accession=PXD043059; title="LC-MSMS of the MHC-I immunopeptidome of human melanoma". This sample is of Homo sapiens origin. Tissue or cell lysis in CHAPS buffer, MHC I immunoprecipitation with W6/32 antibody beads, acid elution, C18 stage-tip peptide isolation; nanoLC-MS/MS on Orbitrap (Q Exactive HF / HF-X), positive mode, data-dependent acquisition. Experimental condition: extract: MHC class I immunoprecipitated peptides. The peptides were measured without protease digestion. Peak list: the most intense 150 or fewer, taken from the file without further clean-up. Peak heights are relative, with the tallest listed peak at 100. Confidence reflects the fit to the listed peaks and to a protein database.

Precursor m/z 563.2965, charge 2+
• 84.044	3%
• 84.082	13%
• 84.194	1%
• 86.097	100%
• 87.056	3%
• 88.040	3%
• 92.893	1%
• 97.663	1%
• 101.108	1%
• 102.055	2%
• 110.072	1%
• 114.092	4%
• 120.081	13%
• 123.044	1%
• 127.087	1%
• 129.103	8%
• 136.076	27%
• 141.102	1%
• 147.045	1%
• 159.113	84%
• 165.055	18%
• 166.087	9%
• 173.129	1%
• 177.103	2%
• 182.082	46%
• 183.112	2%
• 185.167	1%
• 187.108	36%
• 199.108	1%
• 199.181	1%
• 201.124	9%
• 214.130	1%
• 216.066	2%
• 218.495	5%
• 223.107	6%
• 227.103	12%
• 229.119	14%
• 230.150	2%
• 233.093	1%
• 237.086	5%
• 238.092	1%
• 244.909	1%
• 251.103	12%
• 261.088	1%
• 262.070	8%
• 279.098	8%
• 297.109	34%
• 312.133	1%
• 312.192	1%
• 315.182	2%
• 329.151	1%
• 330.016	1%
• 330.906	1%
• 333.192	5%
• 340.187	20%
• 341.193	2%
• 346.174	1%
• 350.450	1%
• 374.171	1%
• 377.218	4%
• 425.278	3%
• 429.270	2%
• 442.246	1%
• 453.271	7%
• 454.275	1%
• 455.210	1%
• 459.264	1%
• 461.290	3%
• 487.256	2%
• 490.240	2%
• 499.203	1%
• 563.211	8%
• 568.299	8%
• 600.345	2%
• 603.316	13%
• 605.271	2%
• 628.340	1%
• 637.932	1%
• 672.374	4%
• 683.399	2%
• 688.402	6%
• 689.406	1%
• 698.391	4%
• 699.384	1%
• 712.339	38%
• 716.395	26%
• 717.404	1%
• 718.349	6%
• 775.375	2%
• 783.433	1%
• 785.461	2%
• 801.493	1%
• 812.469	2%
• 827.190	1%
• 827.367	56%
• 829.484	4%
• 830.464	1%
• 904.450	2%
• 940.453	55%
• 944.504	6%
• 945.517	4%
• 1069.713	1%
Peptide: KTFPEIIDY
Confidence: 99%
Modified residues: none; Calculated monoisotopic mass: 1124.5754 Da; Precursor mass error: +2.7 ppm; Share of listed intensity explained: 43%; Bond coverage: 6 of 8; Protein: Transcription termination factor 1 (TTF1, Q15361); Location: 818-826; Protein's organism: Homo sapiens; Measured neutral mass: 1124.578 Da
Annotated peaks:
182.082 → y1
297.109 → y2
230.150 → b2
377.218 → b3
603.316 → b5
716.395 → b6
829.484 → b7
944.504 → b8
279.098 → y2-H2O
698.391 → b6-H2O
101.108 → a1
688.402 → a6
801.493 → a7
340.187 → internal PEI
346.174 → internal TFP
374.171 → internal FPE
453.271 → internal PEII
487.256 → internal FPEI
568.299 → internal PEIID
84.044 → Imm-E-H2O
84.082 → Imm-K-NH3
86.097 → Imm-L/I
88.040 → Imm-D
102.055 → Imm-E
120.081 → Imm-F
136.076 → Imm-Y
341.193 → internal PEI M+1
454.275 → internal PEII M+1
689.406 → a6 M+1
717.404 → b6 M+1
Looks chimeric with: SVIDGRFEGF, charge 2, m/z 563.78; its peaks: y1 166.087, b2 187.108, y2 223.107, b6 628.340, y6 712.339, y7 827.367, b8 904.450, y8 940.453